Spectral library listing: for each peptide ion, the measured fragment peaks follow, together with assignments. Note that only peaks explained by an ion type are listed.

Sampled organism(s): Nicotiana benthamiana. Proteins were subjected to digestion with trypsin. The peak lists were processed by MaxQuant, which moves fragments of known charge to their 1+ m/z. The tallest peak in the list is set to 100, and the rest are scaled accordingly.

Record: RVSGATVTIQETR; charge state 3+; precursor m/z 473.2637
533.267/100 [y4]
747.399/86 [y6]
572.315/84 [b6]
646.351/63 [y5]
754.420/50 [b8-H2O]
554.304/47 [b6-H2O]
772.432/42 [b8]
671.386/38 [b7]
175.119/31 [y1]
187.144/25 [internal-TI-CO]
405.209/24 [y3]
643.388/24 [a7]
276.167/24 [y2]
471.267/24 [b5]
215.139/22 [internal-TI]
120.081/17 [b2-NH3 2+]
516.240/15 [y4-NH3]
101.071/13 [imm(Q)]
515.256/10 [y4-H2O]
102.055/10 [imm(E)]
183.113/10 [internal-TV-H2O]
544.318/9 [a6]
197.128/9 [internal-TI-H2O]
201.123/9 [internal-TV]
846.469/9 [y7]
653.370/8 [b7-H2O]
173.128/8 [internal-TV-CO]
P(correct): 99%

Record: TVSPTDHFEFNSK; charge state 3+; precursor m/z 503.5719
120.081/100 [imm(F)]
173.128/26 [a2]
1308.585/21 [y11]
129.102/13 [y1-H2O]
147.113/13 [y1]
1221.551/10 [y10]
201.123/8 [b2]
130.086/6 [y1-NH3]
1290.568/4 [y11-H2O]
1124.498/4 [y9]
908.429/3 [y7]
234.145/2 [y2]
102.055/1 [imm(E)]
110.071/1 [imm(H)]
P(correct): 99%

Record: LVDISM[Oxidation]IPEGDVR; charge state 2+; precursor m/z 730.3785
672.331/100 [y6]
1019.481/55 [y9]
328.187/49 [b3]
185.165/39 [a2]
1247.593/33 [y11]
274.187/30 [y2]
785.414/24 [y7]
213.160/23 [b2]
955.484/21 [y9-CH4SO]
932.449/15 [y8]
1183.597/15 [y11-CH4SO]
175.119/13 [y1]
1132.566/9 [y10]
675.339/9 [b6]
348.159/5 [internal-ISM[Oxidation]]
657.327/5 [b6-H2O]
P(correct): 99%

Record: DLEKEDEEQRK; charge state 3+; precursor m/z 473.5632
1418.677/100 [precursor]
201.123/97 [a2]
1190.564/80 [y9]
1172.553/59 [y9-H2O]
129.102/54 [y1-H2O]
1061.524/39 [y8]
933.427/33 [y7]
1303.647/28 [y10]
102.055/19 [imm(E)]
689.358/17 [y5]
229.118/15 [b2]
671.347/14 [y5-H2O]
147.113/14 [y1]
467.891/12 [precursor-NH3 3+]
431.273/11 [y3]
804.384/10 [y6]
130.086/8 [y1-NH3]
542.305/8 [y4-H2O]
915.417/7 [y7-H2O]
730.327/7 [b6]
467.562/6 [precursor-H2O 3+]
430.190/5 [b7 2+]
280.662/5 [y4 2+]
207.627/4 [y3-NH3 2+]
615.300/4 [b5]
502.216/4 [internal-EKED]
P(correct): 99%

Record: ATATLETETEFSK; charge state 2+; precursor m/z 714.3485
970.435/100 [y8]
1083.519/64 [y9]
841.393/61 [y7]
1184.567/48 [y10]
173.092/40 [b2]
226.118/36 [b3-H2O]
155.081/32 [b2-H2O]
145.097/30 [a2]
1255.603/29 [y11]
327.166/23 [b4-H2O]
611.304/20 [y5]
952.426/20 [y8-H2O]
129.102/19 [y1-H2O]
381.213/17 [y3]
1237.595/16 [y11-H2O]
740.341/15 [y6]
345.177/14 [b4]
440.249/13 [b5-H2O]
234.145/13 [y2]
187.144/12 [internal-TL-CO]
215.139/12 [internal-TL]
1065.513/11 [y9-H2O]
705.343/11 [precursor-H2O 2+]
147.113/9 [y1]
510.255/7 [y4]
1338.641/6 [y12-H2O]
120.081/5 [imm(F)]
1166.562/5 [y10-H2O]
130.086/5 [y1-NH3]
244.129/4 [b3]
P(correct): 99%